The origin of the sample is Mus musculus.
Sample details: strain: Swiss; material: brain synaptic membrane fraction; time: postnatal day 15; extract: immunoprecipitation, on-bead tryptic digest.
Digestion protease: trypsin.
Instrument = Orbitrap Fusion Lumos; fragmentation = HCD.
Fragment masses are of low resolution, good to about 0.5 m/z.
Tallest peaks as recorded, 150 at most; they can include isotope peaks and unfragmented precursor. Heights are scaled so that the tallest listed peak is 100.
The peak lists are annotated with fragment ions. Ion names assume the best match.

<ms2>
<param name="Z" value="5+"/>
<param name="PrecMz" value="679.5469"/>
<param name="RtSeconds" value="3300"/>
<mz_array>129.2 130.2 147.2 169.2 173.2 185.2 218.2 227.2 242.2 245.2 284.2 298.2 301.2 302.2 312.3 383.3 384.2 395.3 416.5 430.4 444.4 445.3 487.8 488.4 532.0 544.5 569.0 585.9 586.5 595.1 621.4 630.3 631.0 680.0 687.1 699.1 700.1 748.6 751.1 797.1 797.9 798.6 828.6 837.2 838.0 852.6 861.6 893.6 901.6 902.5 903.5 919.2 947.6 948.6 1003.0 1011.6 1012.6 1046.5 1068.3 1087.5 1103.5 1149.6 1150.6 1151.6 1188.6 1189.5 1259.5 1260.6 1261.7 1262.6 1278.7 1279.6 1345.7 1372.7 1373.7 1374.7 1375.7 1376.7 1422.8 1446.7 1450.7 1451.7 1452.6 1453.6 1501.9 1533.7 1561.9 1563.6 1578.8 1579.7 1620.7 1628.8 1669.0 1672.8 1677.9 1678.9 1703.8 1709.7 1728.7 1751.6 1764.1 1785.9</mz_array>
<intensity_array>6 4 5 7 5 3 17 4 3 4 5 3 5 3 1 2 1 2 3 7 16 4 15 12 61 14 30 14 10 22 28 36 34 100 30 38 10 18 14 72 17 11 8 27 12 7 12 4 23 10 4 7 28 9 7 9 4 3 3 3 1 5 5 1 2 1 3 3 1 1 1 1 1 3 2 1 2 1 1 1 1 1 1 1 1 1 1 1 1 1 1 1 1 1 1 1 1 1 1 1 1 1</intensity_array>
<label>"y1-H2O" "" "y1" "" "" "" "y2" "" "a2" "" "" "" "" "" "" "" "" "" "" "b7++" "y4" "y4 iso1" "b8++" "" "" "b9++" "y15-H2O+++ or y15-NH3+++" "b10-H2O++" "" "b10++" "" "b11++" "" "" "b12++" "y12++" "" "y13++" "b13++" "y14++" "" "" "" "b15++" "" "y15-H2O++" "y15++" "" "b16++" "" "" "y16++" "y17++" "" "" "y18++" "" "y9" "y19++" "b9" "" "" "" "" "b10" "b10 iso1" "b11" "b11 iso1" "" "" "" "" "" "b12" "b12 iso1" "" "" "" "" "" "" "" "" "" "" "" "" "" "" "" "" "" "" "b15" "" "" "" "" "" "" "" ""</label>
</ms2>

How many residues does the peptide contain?
The peptide is 30 residues long.

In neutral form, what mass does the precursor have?
3392.698 Da, found by subtracting 1.00728 from the m/z and multiplying the difference by 5.

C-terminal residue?
K, that is, lysine.

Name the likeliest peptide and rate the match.
LRSFSMHDLTAIQGDEPVGHRPYQTLPEAK
Assignment confidence: 99%
Next best: n/a

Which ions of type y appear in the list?
y1, y2, y4, y9, y12, y13, y14, y15, y16, y17, y18 and y19.

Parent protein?
Receptor expression-enhancing protein 3 (Reep3, Q99KK1), residues 148 to 177.

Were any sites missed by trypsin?
No cut occurred after R2, so the count is 1.

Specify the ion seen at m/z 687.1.
Ion: b12++. m/z: 687.1. Corresponds to the first 12 residues (LRSFSMHDLTAI), charge 2+.